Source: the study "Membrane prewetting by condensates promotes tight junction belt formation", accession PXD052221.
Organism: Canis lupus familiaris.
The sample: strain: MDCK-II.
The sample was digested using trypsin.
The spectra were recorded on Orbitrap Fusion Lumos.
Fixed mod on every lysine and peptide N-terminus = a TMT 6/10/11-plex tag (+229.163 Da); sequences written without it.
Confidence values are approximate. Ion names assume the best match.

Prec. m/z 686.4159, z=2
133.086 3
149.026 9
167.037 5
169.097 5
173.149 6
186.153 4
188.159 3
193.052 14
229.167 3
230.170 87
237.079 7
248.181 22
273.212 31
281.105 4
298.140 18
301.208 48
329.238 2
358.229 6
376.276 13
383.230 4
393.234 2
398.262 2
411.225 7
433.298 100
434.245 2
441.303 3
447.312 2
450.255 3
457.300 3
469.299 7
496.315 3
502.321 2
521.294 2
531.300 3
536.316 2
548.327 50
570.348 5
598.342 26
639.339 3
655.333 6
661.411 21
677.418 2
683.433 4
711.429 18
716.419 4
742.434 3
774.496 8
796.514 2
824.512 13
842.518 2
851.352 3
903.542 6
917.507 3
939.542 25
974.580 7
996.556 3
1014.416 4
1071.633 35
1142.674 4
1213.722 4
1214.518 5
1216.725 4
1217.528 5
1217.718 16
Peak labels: 376.276 y1 +K | 433.298 y2 +G | 548.327 y3 +N(deam) | 661.411 y4 +L | 774.496 y5 +I | 903.542 y6 +E | 974.580 y7 +A | 1071.633 y8 +P | 536.316 y8++ | 301.208 b1 +A | 398.262 b2 +P | 469.299 b3 +A | 598.342 b4 +E | 711.429 b5 +I | 824.512 b6 +L | 939.542 b7 +N(deam) | 996.556 b8 +G | 531.300 y3-NH3 | 273.212 a1 | 441.303 a3 | 570.348 a4 | 683.433 a5 | 796.514 a6 | 677.418 p-H2O++ | 169.097 int. PA | 298.140 int. PAE | 411.225 int. PAEI | 639.339 int. PAEILN(deam) | 230.170 tag ion
Sequence: APAEILN(deam)GK
Confidence: 99%
Modified residues: deamidation on N7
Chemical formula: C56[13C]8H108N12[15N]2O18
Calculated mass: 1370.8175 Da
Precursor mass error: -0.2 ppm
Intensity explained: 76%
Bonds covered: 8 of 8
Organism: Canis lupus
Stretches of unproven order: none